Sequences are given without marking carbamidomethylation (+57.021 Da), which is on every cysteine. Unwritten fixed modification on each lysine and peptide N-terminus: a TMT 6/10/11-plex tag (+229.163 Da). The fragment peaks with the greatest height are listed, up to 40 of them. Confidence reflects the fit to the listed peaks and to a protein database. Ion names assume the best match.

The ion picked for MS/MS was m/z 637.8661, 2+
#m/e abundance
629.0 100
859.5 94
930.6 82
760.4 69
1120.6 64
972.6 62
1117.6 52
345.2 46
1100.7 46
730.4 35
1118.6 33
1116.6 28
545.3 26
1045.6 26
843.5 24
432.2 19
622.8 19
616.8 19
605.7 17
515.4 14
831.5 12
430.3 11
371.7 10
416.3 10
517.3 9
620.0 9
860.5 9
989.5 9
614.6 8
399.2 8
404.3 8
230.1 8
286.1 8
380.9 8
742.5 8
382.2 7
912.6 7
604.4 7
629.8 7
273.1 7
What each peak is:
629.0,precursor-H2O++
859.5,b6
930.6,y8
760.4,b5
972.6,b7
345.2,b1
1100.7,b8
730.4,y6
545.3,b3
843.5,y7
432.2,b2
515.4,y4
831.5,a6
416.3,y3
517.3,a3
860.5,b6 isotope
399.2,y3-NH3
404.3,a2
286.1,y2-NH3
742.5,b5-H2O
912.6,y8-H2O
604.4,a4
Peptide: DSLSQVLQR
Confidence in the match: 99%
Molecular formula: C51[13C]4H96N15[15N]O18
Mass error: -1.3 ppm
Share of listed intensity explained: 67%
Cleavages seen: 7 of 8
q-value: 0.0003
Measured neutral mass: 1273.718 Da
Residues whose order the peaks leave open: S4-Q5

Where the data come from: The sample was sourced from Homo sapiens. Recorded for this sample: fraction: 2. Proteins were digested with trypsin. Spectra were acquired by CID fragmentation; the instrument was Orbitrap Fusion Lumos. Low-resolution MS/MS; allow 0.5 m/z on fragment masses.